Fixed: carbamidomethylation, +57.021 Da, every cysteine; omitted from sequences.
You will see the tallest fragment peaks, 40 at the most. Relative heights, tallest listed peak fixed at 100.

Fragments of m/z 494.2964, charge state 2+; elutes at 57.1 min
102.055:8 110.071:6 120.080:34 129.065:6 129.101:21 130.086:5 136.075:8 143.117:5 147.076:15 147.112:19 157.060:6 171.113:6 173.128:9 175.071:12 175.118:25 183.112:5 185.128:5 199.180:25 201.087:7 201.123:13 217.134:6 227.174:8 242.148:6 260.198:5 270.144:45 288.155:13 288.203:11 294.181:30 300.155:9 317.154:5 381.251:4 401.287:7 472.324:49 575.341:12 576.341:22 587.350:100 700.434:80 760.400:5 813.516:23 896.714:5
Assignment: SSLIN[Deamidated]ALIR (0.50); alternatively SSLIN[Deamidated]ALLR (0.50)
Mass alone cannot separate the I and L versions.
Measured neutral mass: 986.578 Da
Peak identities under the best match: y_5 at 587.350, y_6 at 700.434, y_4 at 472.324, b_3-H2O at 270.144, y_5²⁺ at 294.181, y_1 at 175.118, internal-LI-CO at 199.180, y_7 at 813.516, a_2 at 147.076, internal-SL at 201.123, b_3 at 288.155, b_2 at 175.071, y_2 at 288.203, internal-IN[Deamidated]A at 300.155, internal-SL-CO at 173.128, internal-LI at 227.174, y_3 at 401.287, b_2-H2O at 157.060, internal-SL-H2O at 183.112, internal-AL at 185.128

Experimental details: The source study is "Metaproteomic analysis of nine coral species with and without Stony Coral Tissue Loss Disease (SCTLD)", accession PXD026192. Sample conditions: organism: Dichocoenia stokesii; material: coral nubbin (tissue with skeleton). Peptides were produced with trypsin as the protease. Instrument of acquisition: Orbitrap Fusion Lumos.